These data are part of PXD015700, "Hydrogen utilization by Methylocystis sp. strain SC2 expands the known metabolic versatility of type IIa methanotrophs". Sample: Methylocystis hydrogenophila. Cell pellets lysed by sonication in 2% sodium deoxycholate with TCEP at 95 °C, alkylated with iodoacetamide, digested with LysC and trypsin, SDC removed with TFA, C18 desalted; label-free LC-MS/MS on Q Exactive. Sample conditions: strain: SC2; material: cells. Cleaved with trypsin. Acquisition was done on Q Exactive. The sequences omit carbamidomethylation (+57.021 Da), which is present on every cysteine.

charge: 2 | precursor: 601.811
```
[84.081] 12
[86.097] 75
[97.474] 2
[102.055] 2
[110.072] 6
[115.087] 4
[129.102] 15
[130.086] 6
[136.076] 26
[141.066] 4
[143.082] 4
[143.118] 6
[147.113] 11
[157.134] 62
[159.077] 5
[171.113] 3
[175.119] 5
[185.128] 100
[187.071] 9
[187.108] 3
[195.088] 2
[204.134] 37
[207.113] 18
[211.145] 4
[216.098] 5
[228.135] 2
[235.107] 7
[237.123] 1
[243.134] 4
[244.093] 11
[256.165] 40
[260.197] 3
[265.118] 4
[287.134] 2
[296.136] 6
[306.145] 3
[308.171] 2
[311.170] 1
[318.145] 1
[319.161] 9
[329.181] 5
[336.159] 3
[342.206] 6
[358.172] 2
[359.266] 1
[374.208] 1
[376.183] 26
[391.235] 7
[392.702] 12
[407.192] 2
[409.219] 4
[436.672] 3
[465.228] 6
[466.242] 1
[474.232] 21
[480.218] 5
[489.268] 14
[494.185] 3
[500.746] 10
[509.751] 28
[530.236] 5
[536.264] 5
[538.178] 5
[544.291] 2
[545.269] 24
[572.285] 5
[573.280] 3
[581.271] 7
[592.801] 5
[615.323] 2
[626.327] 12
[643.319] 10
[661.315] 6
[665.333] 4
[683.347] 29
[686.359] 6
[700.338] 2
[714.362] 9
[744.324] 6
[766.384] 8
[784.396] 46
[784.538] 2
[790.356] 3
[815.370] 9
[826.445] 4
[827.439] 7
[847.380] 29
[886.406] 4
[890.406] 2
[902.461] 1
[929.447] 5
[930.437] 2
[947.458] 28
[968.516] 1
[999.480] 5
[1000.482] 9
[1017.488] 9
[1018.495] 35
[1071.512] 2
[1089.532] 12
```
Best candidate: LAAYTGHIGDGK
Confidence: very high
Modifications: none; Molecular formula: C53H83N15O17; Calculated mass: 1201.6091 Da; Intensity explained: 81%; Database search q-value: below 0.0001; Neutral mass: 1201.607 Da
Peak annotations: imm. K-NH3 84.081; imm. L/I 86.097; imm. H 110.072; int. AA-CO 115.087; y1-H2O 129.102; y1-NH3 130.086; imm. Y 136.076; int. TG-H2O 141.066; int. AA 143.082; int. IG-CO 143.118; y1 147.113; a2 157.134; int. TG 159.077; int. IG 171.113; b2 185.128; y2-NH3 187.108; int. GH 195.088; y2 204.134; int. AY-CO 207.113; int. AY 235.107; int. YT-CO 237.123; b3 256.165; int. YT 265.118; int. TGH 296.136; int. AAY 306.145; int. GHI 308.171; y3 319.161; y4-H2O 358.172; y4 376.183; y8²⁺ 392.702; int. AAYT 407.192; int. TGHI 409.219; y9-H2O²⁺ 465.228; y9²⁺ 474.232; y5 489.268; y10-H2O²⁺ 500.746; y10²⁺ 509.751; y11-H2O²⁺ 536.264; y11²⁺ 545.269; precursor-H2O²⁺ 592.801; y6 626.327; y7-H2O 665.333; y7 683.347; a7 686.359; b7 714.362; y8-H2O 766.384; y8 784.396; b8 827.439; y9-H2O 929.447; y9-NH3 930.437; y9 947.458; b10 999.480; y10-H2O 1000.482; y10 1018.495; y11-H2O 1071.512; y11 1089.532